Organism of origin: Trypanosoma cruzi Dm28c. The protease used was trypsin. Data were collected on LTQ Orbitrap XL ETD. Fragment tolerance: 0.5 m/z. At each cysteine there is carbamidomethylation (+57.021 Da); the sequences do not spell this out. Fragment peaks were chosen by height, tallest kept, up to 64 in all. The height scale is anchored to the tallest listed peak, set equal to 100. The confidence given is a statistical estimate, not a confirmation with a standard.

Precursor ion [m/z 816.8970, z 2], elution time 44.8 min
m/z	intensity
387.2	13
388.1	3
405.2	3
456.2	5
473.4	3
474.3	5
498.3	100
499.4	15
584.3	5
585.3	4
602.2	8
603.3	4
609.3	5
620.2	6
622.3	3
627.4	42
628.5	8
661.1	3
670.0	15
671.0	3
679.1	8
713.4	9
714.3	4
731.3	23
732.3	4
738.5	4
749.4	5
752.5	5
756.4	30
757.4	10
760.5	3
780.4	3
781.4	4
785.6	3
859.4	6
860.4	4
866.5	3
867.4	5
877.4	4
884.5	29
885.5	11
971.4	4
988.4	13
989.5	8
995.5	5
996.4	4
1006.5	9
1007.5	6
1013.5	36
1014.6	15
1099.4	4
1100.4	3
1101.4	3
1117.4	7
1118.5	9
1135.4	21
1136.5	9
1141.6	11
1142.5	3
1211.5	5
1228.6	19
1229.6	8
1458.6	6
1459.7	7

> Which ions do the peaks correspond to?
m/z 387.2: b3-H2O
m/z 405.2: b3
m/z 474.3: b4-H2O
m/z 498.3: y4
m/z 499.4: y4 13C
m/z 602.2: b5-H2O
m/z 609.3: y5-H2O
m/z 620.2: b5
m/z 627.4: y5
m/z 628.5: y5 13C
m/z 670.0: y11-H2O++
m/z 679.1: y11++
m/z 731.3: b6-H2O
m/z 738.5: y6-H2O
m/z 749.4: b6
m/z 752.5: y12++
m/z 756.4: y6
m/z 757.4: y6 13C
m/z 859.4: b7-H2O
m/z 866.5: y7-H2O
m/z 867.4: y7-NH3
m/z 877.4: b7
m/z 884.5: y7
m/z 885.5: y7 13C
m/z 988.4: b8-H2O
m/z 989.5: b8-H2O 13C
m/z 995.5: y8-H2O
m/z 1006.5: b8
m/z 1007.5: b8 13C
m/z 1013.5: y8
m/z 1014.6: y8 13C
m/z 1117.4: b9-H2O
m/z 1118.5: b9-NH3
m/z 1135.4: b9
m/z 1136.5: b9 13C
m/z 1141.6: y9
m/z 1142.5: y9 13C
m/z 1211.5: y10-NH3
m/z 1228.6: y10
m/z 1229.6: y10 13C
m/z 1458.6: b12

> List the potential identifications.
EFQSQEQEEPLLR [0.99]

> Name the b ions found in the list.
b3, b5, b6, b7, b8, b9 and b12.

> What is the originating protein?
Ribonucleoside-diphosphate reductase small chain (TCDM_08240, V5ASN2), residues 9 to 21.

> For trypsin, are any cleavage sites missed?
Count: 0.